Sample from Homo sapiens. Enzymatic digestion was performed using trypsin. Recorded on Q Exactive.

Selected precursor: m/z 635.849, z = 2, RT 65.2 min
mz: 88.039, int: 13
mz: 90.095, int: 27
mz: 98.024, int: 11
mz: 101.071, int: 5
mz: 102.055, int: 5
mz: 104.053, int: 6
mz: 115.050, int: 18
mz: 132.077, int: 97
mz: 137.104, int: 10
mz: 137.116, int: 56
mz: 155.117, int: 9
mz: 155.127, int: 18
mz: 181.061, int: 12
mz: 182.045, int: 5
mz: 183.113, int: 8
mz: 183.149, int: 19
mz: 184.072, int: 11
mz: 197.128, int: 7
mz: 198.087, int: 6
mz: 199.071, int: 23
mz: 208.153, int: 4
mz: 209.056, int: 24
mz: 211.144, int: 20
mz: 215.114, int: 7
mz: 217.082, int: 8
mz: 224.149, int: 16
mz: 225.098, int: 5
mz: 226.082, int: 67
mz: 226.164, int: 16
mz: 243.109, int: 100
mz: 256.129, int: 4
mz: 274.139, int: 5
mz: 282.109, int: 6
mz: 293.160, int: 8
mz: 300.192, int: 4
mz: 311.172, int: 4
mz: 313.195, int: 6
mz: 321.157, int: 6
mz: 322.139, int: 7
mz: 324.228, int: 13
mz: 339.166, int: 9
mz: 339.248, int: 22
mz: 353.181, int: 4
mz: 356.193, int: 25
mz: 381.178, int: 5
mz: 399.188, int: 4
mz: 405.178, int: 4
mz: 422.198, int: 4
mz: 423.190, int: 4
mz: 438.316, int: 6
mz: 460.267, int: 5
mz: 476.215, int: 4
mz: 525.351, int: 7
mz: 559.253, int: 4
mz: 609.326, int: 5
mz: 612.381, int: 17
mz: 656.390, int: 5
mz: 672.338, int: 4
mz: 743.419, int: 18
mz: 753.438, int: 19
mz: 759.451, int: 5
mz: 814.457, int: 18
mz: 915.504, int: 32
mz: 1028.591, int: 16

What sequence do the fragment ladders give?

Precursor record: m/z 635.849 | charge 2+ | neutral mass 1269.683 Da.

For the y series, read from the C-terminus and start from water plus a proton (19.018):
y1 155.127: +136.109 = K(+8.01)
y2 226.164: +71.037 = A
y3 339.248: +113.084 = L/I
y4 438.316: +99.068 = V
y5 525.351: +87.035 = S
y6 612.381: +87.030 = S
y7 743.419: +131.038 = M
y8 814.457: +71.038 = A
y9 915.504: +101.047 = T
y10 1028.591: +113.087 = L/I
How far from the last y ion to MH+? 242.10 = a gap that could be N + Q

b ions, from the N-terminus, starting at a proton (1.007):
b2 243.109: +242.102 = a gap that could be N + Q
b3 356.193: +113.084 = L/I

Putting the steps together: <gap 242.102>LTAMSSVLAK[Label:13C(6)15N(2)]. This is not a full sequence. Mass does not tell L from I, so L stands for either.

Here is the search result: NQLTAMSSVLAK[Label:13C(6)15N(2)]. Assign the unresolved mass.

The gap of 242.102 is NQ, calculated 242.102.
The peptide's calculated mass is 1269.684 Da.

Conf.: 99%
Annotation: 243.109 is b2 | 226.082 is b2-NH3 | 137.116 is y1-H2O | 915.504 is y9 | 356.193 is b3 | 339.248 is y3 | 814.457 is y8 | 155.127 is y1 | 743.419 is y7 | 612.381 is y6 | 226.164 is y2 | 1028.591 is y10 | 339.166 is b3-NH3 | 215.114 is a2 | 525.351 is y5 | 104.053 is M immonium | 438.316 is y4 | 101.071 is Q immonium | 225.098 is b2-H2O | 274.139 is int. SSV | 300.192 is int. SVL | 256.129 is int. SSV-H2O | 405.178 is int. MSSV | 208.153 is y2-H2O